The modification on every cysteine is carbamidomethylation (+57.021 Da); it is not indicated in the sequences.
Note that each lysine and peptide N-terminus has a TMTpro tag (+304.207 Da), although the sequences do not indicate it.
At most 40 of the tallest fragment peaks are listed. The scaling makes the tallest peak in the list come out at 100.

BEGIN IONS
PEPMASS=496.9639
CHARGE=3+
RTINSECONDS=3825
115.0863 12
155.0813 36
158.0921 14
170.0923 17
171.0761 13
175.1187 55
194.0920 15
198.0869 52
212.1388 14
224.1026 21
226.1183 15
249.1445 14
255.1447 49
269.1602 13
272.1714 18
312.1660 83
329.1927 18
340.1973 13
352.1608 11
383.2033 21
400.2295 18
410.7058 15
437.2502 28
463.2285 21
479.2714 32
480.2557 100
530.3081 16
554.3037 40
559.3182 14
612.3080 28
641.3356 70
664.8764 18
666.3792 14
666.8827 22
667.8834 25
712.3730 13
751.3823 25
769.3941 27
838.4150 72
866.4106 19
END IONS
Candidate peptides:
- RLNEIEAALR	90%
Modified residues: only the fixed ones | Elemental formula: C58[13C]7H114N18[15N]2O19 | Mass error: -3.1 ppm | Cleavages seen: 3 of 9 | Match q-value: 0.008 | Species: Homo sapiens
Assigned peaks:
mz,ion
175.12,y1+
559.32,y5+
530.31,b6++
158.09,y1-NH3+

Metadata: The sample originates from Homo sapiens. Digestion enzyme: trypsin. Spectra were acquired by HCD fragmentation; the instrument was Orbitrap Exploris 480.